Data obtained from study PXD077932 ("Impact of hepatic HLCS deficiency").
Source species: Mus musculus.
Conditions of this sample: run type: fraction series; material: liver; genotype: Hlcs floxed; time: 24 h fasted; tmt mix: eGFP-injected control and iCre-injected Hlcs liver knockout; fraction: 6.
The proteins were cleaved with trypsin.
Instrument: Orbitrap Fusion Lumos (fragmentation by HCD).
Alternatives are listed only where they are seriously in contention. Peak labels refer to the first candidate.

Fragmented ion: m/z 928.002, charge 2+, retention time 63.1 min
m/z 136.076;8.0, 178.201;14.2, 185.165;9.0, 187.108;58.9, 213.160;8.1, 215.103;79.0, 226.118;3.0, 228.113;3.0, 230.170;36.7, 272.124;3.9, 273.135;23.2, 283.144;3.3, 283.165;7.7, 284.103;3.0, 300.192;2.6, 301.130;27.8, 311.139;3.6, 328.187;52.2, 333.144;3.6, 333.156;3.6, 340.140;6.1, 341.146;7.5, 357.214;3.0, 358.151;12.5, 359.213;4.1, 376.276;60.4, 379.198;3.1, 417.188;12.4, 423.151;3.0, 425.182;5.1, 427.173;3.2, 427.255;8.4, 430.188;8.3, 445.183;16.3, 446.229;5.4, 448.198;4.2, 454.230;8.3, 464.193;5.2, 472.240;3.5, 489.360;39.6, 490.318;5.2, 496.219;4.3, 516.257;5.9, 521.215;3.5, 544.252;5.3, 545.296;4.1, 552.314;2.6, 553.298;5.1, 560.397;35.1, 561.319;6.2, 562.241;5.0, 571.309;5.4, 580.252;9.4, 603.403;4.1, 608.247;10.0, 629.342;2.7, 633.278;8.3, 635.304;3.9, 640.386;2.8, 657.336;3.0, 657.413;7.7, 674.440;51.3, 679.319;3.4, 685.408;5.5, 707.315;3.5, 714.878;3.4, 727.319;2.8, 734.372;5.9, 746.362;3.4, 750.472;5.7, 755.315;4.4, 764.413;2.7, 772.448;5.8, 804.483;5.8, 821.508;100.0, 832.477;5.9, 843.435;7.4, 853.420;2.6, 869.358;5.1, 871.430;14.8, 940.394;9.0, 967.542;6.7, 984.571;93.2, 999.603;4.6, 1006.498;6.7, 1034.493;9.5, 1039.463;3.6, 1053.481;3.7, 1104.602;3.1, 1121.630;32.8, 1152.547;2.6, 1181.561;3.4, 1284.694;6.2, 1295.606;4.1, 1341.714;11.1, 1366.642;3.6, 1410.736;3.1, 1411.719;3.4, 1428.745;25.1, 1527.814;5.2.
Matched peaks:
376.276  y1 +K[+229.1629]
489.360  y2 +L
560.397  y3 +A
674.440  y4 +N
821.508  y5 +F
984.571  y6 +Y
1121.630  y7 +H
561.319  y7++
1284.694  y8 +Y
1341.714  y9 +G
1428.745  y10 +S
714.878  y10++
1527.814  y11 +V
764.413  y11++
215.103  b2 +DV
328.187  b3 +L
427.255  b4 +V
571.309  b6 +SG
734.372  b7 +Y
871.430  b8 +H
1034.493  b9 +Y
1181.561  b10 +F
1295.606  b11 +N
1366.642  b12 +A
657.413  y4-NH3
804.483  y5-NH3
967.542  y6-NH3
1104.602  y7-NH3
1410.736  y10-H2O
1411.719  y10-NH3
553.298  b6-H2O
853.420  b8-H2O
187.108  a2
300.192  a3
843.435  a8
1006.498  a9
185.165  int(VL-CO)
213.160  int(VL)
273.135  int(YH-CO)
283.144  int(YF-CO)
301.130  int(YH)
311.139  int(YF)
333.156  int(FNA)
357.214  int(LVSG)
358.151  int(GYH)
425.182  int(YFN)
445.183  int(SGYH)
448.198  int(HYF)
464.193  int(YHY)
496.219  int(YFNA)
521.215  int(GYHY)
562.241  int(HYFN)
136.076  Y immonium
230.170  intact tag
Peptide call: DVLVSGYHYFNALK[+229.1629]
How sure: 99%
Runners-up: none found
Modified residues: a TMT 6/10/11-plex tag on K14 | Intensity explained: 80% | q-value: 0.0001 | Protein match: Sulfotransferase 2A8 (Sult2a8, Q8BGL3) | Taxon: Mus musculus | Precursor neutral mass: 1853.989 Da | Order not shown by the fragments: D1-V2